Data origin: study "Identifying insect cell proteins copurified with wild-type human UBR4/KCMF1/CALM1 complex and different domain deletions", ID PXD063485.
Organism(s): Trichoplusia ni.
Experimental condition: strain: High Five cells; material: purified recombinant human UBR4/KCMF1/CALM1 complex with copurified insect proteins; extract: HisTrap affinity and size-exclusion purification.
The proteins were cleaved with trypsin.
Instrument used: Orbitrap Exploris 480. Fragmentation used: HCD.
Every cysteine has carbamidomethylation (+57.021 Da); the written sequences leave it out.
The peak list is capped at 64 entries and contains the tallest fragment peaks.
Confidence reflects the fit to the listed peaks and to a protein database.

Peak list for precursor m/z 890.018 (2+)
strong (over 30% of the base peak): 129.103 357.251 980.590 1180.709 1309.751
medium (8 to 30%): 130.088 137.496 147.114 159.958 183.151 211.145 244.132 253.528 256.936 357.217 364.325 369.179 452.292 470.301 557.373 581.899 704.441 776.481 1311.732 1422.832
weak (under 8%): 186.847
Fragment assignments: 147.11 y1 +K, 357.25 y3 +PI, 557.37 y5 +SL, 704.44 y6 +F, 980.59 y8 +YL, 1180.71 y10 +SI, 1309.75 y11 +E, 1422.83 y12 +L, 357.22 b3 +IDK, 470.30 b4 +L, 129.10 y1-H2O, 130.09 y1-NH3, 452.29 b4-H2O, 183.15 int LP-CO, 211.15 int LP, 244.13 int DK
First choice: IDKLESIYLFSLPIK
Assignment confidence: 0.99
Calculated monoisotopic mass: 1778.0230 Da
Intensity explained: 83%
Cleavages seen: 8 of 14
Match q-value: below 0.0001
From protein: Small ribosomal subunit protein uS5 (LOC113507345, A0A7E5WYR8)
Residues: 65-79
Species: Trichoplusia ni
Order taken from the database: I1-K3, S6-I7, Y8-L9, S11-L12, P13-I14